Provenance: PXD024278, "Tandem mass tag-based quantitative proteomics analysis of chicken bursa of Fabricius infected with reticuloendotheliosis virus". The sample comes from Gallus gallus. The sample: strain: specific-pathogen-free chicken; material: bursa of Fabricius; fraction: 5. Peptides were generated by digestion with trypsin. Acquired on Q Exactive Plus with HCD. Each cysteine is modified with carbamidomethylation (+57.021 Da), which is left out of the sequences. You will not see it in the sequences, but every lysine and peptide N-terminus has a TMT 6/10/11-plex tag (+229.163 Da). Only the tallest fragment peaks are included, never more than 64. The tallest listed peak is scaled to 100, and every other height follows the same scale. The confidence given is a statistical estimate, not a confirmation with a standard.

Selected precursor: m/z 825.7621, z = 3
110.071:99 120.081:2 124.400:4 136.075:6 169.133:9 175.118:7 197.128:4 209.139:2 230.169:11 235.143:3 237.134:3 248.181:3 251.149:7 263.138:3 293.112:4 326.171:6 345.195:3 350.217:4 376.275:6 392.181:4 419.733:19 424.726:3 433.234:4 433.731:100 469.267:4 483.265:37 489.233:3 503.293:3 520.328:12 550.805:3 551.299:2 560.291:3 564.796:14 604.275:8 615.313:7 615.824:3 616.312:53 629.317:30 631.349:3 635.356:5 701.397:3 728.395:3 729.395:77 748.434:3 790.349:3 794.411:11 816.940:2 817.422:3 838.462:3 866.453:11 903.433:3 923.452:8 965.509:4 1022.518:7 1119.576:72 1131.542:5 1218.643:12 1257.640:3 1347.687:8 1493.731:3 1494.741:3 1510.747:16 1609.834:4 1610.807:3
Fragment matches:
m/z 175.118: y(1)
m/z 503.293: y(4)
m/z 631.349: y(5)
m/z 794.411: y(6)
m/z 923.452: y(7)
m/z 1022.518: y(8)
m/z 1119.576: y(9)
m/z 560.291: y(9)^2
m/z 1218.643: y(10)
m/z 1347.687: y(11)
m/z 1510.747: y(12)
m/z 345.195: b(1)
m/z 616.312: b(4)
m/z 729.395: b(5)
m/z 866.453: b(6)
m/z 433.731: b(6)^2
m/z 483.265: b(7)^2
m/z 564.796: b(8)^2
m/z 629.317: b(9)^2
m/z 1493.731: y(12)-NH3
m/z 424.726: b(6)-H2O^2
m/z 701.397: a(5)
m/z 838.462: a(6)
m/z 169.133: VP-CO internal
m/z 197.128: VP internal
m/z 209.139: HV-CO internal
m/z 235.143: VY-CO internal
m/z 237.134: HV internal
m/z 251.149: LH internal
m/z 263.138: VY internal
m/z 293.112: YE internal
m/z 326.171: EVP internal
m/z 350.217: LHV internal
m/z 392.181: VYE internal
m/z 489.233: YEVP internal
m/z 110.071: imm H
m/z 136.075: imm Y
m/z 230.169: tag ion
m/z 1494.741: y(12)-NH3 M+1
Shortlist: {"DGVDLHVYEVPVEYQTVQR": "secure, 99%"}
Chemical formula: C108[13C]4H172N27[15N]O35
Calculated monoisotopic mass: 2474.2644 Da
Precursor mass error: +0.0 ppm
Share of listed intensity explained: 84%
Cleavages seen: 14 of 18
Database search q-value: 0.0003
Protein match: Pyroglutamyl-peptidase I (PGPEP1, A0A8V1A8F9)
Position in protein: 114-132
Measured neutral mass: 2474.264 Da